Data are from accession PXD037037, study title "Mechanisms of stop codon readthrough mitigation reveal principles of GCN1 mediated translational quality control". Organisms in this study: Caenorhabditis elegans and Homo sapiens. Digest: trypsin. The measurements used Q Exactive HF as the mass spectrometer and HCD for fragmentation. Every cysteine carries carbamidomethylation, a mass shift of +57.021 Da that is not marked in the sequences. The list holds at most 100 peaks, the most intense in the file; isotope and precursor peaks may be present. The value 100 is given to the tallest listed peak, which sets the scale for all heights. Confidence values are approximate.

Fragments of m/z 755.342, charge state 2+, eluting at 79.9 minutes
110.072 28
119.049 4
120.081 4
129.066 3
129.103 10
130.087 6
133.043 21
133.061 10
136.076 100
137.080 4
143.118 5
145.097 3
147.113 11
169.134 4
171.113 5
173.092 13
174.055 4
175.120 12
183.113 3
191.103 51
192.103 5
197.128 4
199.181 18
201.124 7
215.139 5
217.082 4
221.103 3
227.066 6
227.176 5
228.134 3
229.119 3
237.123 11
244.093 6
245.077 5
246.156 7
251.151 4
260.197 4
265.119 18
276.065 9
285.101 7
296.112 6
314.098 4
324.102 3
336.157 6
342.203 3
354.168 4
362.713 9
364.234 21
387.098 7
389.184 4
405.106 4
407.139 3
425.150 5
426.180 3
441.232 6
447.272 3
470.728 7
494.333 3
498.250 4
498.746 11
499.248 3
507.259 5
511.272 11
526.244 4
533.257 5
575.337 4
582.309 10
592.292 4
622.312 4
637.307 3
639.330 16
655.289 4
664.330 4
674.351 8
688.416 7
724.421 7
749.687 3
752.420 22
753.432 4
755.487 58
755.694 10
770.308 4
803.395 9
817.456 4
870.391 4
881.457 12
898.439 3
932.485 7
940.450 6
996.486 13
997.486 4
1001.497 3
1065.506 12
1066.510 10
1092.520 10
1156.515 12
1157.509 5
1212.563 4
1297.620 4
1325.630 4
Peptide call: LLHM[+15.9949]AGIEDCYTA (0.99)
Formula: C64H100N16O22S2; Theoretical neutral mass: 1508.6640 Da; Intensity explained: 61%; Bonds covered: 10 of 12; Protein's organism: Caenorhabditis elegans; Measured neutral mass: 1508.669 Da
Peak labels:
imm(H)	110.07
internal AG	129.07
imm(C(cam))	133.04
imm(Y)	136.08
imm(Y) isotope	137.08
internal GI-CO	143.12
internal GI	171.11
y2-H2O	173.09
y2	191.10
a2	199.18
internal ED-CO	217.08
internal ED-H2O	227.07
b2	227.18
internal YT-CO	237.12
internal ED	245.08
internal LH	251.15
internal YT	265.12
internal DC	276.07
internal HM[+15.9949]	285.10
internal CY	324.10
y3-H2O	336.16
y3	354.17
b3	364.23
internal EDC-H2O	387.10
internal M[+15.9949]AGI	389.18
internal EDC	405.11
internal CYT-H2O	407.14
internal CYT	425.15
b8(2+)	441.23
b4-CH4SO	447.27
b9(2+)	498.75
b9(2+) isotope	499.25
b4	511.27
b5	582.31
b6	639.33
b7-CH4SO	688.42
a7	724.42
b7	752.42
b8-CH4SO	817.46
b8	881.46
b9-CH4SO	932.49
b9	996.49
b9 isotope	997.49
b10-CH4SO	1092.52
b10	1156.52
b10 isotope	1157.51